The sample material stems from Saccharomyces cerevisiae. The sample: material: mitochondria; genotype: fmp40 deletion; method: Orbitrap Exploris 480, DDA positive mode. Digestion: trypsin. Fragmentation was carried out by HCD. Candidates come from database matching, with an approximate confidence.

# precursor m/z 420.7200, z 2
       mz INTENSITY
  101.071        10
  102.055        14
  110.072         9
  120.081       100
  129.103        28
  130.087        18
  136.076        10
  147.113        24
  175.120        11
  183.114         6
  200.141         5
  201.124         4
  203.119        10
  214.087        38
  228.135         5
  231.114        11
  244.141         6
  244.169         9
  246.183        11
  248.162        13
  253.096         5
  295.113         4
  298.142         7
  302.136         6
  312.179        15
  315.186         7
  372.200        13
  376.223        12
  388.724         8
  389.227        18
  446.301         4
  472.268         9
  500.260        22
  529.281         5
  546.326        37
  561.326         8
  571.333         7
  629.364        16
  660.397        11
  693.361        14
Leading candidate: FM(+15.99)GLGATK - high
Modified residues: oxidation on M2; Chemical formula: C37H61N9O11S; Monoisotopic mass: 839.4211 Da; Precursor mass error: +5.1 ppm; Intensity explained: 50%; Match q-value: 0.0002; Protein: Homoaconitase, mitochondrial (LYS4, P49367); Residues: 67-74; Species: Saccharomyces cerevisiae
Peak assignments: 120.081 imm F | 129.103 y1-H2O | 130.087 y1-NH3 | 147.113 y1 | 228.135 int. GLG | 231.114 b2-CH4SO | 248.162 y2 | 295.113 b2 | 376.223 y4 | 529.281 b6-CH4SO | 546.326 y6 | 629.364 y7-CH4SO | 693.361 y7